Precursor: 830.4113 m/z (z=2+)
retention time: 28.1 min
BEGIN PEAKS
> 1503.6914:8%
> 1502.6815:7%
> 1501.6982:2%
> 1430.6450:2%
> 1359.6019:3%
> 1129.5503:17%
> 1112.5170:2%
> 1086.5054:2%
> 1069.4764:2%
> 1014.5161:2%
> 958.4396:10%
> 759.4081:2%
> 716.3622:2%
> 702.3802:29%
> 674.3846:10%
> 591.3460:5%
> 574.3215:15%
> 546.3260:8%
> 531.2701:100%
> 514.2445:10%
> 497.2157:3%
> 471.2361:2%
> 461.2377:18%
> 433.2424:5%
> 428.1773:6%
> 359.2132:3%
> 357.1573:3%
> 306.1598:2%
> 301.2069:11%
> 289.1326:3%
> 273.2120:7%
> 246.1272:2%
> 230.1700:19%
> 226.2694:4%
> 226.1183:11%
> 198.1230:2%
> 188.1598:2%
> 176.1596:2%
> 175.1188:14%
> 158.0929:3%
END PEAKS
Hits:
1) [+229.1629]-AC[+57.0215]LQPSQDPQMR - 0.99
Modifications: a TMT 6/10/11-plex tag on the N-terminus and carbamidomethylation on C2 | Monoisotopic mass: 1658.8072 Da | Precursor error: +0.5 ppm | Bond coverage: 8 of 11 | Taxon: Homo sapiens | Neutral mass: 1658.808 Da | Order not shown by the fragments: P5-Q7, P9-Q10
Peak assignments: y4 (531.27); b4 (702.38); intact tag (230.17); b2 (461.24); b8 (1129.55); b3 (574.32); y1 (175.12); b1 (301.21); internal QP (226.12); y8 (958.44); y4-NH3 (514.24); a4 (674.38); a3 (546.33); a1 (273.21); internal PSQD (428.18); a2 (433.24); y2-NH3 (289.13); y11 (1359.60); internal PQM (357.16); y1-NH3 (158.09); b8-NH3 (1112.52); b7 (1014.52); y2 (306.16); y9-NH3 (1069.48); internal QP-CO (198.12); y9 (1086.51)

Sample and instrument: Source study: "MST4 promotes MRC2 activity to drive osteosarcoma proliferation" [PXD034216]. The sample was prepared from Homo sapiens. The sample: strain: SaOS-2; material: osteosarcoma cells; tmt mix: MST4 overexpression and empty vector control, three replicates each. Proteins were digested with trypsin. Acquired on Orbitrap Fusion with HCD.